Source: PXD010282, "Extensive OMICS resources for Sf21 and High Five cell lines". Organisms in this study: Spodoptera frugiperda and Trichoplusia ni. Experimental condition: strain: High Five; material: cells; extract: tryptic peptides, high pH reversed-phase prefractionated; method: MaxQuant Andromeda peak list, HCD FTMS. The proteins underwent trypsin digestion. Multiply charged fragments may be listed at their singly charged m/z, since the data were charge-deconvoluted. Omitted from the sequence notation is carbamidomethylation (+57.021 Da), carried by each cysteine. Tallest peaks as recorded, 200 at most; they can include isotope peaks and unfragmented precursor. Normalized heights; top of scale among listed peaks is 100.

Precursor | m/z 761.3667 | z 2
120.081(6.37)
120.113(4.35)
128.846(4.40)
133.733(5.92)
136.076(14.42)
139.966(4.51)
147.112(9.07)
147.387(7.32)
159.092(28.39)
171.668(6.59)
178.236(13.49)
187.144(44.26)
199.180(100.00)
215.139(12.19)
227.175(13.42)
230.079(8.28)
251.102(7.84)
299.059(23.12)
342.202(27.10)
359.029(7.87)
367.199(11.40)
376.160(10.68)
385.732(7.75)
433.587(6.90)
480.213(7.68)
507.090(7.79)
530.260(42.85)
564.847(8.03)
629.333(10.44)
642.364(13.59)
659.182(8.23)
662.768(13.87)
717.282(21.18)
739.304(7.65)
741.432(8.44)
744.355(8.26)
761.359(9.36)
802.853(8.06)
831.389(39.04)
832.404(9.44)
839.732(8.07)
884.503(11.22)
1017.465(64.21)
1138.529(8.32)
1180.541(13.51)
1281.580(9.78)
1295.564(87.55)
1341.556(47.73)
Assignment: LIDYWSDVYGYK - 99%
Modified residues: none; Calculated monoisotopic mass: 1520.7187 Da; Precursor error: +0.1 ppm; Matched intensity: 55%; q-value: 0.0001; Observed mass: 1520.719 Da; Stretches of unproven order: G10-Y11
Peak assignments: 136.076 [Imm-Y], 147.112 [y1], 159.092 [Imm-W], 199.180 [a2], 227.175 [b2], 342.202 [b3], 367.199 [y3], 530.260 [y4], 629.333 [y5], 744.355 [y6], 831.389 [y7], 1017.465 [y8], 1180.541 [y9], 1295.564 [y10]